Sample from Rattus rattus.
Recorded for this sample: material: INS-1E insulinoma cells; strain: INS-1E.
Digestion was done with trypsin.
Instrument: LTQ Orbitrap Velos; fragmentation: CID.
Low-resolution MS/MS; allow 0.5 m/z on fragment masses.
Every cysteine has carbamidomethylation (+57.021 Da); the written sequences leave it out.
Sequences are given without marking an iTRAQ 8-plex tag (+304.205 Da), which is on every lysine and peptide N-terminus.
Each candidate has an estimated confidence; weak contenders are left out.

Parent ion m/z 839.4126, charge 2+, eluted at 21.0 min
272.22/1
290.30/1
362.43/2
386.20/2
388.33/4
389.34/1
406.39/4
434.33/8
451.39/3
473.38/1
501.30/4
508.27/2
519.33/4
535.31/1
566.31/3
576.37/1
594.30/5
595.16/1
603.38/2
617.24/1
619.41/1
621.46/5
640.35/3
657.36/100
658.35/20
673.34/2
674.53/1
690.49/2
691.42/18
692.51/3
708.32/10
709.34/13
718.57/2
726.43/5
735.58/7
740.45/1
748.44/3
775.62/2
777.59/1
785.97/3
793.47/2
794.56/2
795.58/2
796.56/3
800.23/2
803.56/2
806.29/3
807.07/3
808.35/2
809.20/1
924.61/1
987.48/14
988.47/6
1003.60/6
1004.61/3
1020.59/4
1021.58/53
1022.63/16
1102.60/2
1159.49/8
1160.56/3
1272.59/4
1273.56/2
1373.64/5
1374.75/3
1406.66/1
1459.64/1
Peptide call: TIGDGTGDPCQPR
Est. probability: 0.99
Modified residues: only the fixed ones; Precursor error: +0.7 ppm; Bonds covered: 7 of 12; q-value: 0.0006; Protein: POP1 homolog, ribonuclease P/MRP subunit (Pop1, D4AE75); Position in protein: 398-410
Interpreted peaks: y2 272.22; b2-H2O 501.30; b2 519.33; y5-NH3 640.35; y5 657.36; y5 M+1 658.35; b4 691.42; b4 M+1 692.51; b5 748.44; y9 987.48; y9 M+1 988.47; b8-H2O 1003.60; b8-H2O M+1 1004.61; b8 1021.58; b8 M+1 1022.63; y10 1102.60; y11 1159.49; y11 M+1 1160.56; y12 1272.59; y12 M+1 1273.56; b11 1406.66